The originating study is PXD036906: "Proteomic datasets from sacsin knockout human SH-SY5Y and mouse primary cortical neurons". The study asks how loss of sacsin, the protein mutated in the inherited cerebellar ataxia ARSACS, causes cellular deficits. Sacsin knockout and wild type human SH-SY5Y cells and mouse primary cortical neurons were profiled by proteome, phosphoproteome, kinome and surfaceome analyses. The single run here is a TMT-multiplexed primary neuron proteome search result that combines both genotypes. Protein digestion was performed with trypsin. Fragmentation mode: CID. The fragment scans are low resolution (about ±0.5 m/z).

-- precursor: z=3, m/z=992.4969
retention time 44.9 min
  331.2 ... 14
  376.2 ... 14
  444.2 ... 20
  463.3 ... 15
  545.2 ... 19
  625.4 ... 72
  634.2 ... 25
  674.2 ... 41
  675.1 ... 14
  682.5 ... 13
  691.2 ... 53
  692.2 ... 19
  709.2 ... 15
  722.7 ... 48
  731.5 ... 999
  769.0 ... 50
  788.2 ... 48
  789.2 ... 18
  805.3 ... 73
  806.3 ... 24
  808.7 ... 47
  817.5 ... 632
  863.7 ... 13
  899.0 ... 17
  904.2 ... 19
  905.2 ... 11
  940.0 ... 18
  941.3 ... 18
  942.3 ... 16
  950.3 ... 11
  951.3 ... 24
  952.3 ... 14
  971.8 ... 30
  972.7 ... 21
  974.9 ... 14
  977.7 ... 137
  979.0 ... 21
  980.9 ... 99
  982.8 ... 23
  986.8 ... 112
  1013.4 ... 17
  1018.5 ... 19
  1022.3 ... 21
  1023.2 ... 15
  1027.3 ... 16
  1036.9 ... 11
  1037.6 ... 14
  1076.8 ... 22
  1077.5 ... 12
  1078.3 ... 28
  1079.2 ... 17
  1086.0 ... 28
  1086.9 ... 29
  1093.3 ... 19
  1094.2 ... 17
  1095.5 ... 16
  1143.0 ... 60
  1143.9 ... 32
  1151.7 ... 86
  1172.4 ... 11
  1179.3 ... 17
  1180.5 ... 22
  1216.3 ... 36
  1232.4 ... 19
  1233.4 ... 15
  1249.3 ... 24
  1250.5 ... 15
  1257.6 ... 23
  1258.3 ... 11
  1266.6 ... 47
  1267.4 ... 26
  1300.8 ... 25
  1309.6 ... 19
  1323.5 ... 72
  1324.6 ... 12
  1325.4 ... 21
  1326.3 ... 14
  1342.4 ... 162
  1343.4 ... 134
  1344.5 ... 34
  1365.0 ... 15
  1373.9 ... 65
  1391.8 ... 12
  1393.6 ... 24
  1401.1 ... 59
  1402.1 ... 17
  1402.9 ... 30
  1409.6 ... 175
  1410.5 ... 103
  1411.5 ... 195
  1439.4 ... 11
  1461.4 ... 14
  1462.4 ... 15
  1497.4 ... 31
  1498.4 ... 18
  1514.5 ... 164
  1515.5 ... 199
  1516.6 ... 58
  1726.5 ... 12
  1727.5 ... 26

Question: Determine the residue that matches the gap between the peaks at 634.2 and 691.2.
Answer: The spacing comes out at 57.0. That corresponds to glycine (G), residue mass 57.0.

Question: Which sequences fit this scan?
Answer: {"[TMT6plex]-TLTENYAARPDGDYTSSVNGGNSK[TMT6plex]": "confident, 99%"}

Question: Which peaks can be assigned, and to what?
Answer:
* 444.2 = b2
* 634.2 = y4
* 691.2 = y5
* 692.2 = y5 isotope
* 731.5 = b11++
* 805.3 = y6
* 817.5 = b13++
* 951.3 = b6
* 952.3 = b6 isotope
* 977.7 = y17++
* 1022.3 = b7
* 1023.2 = b7 isotope
* 1076.8 = b18-H2O++
* 1078.3 = y9
* 1079.2 = y9 isotope
* 1151.7 = y20++
* 1266.6 = y22++
* 1323.5 = y23++
* 1325.4 = y11-NH3
* 1326.3 = y11-NH3 isotope
* 1342.4 = y11
* 1343.4 = y11 isotope
* 1514.5 = y13

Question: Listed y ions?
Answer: y4, y5, y6, y9, y11, y13, y17, y20, y22 and y23.

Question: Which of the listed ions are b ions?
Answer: b2, b6, b7, b11 and b13.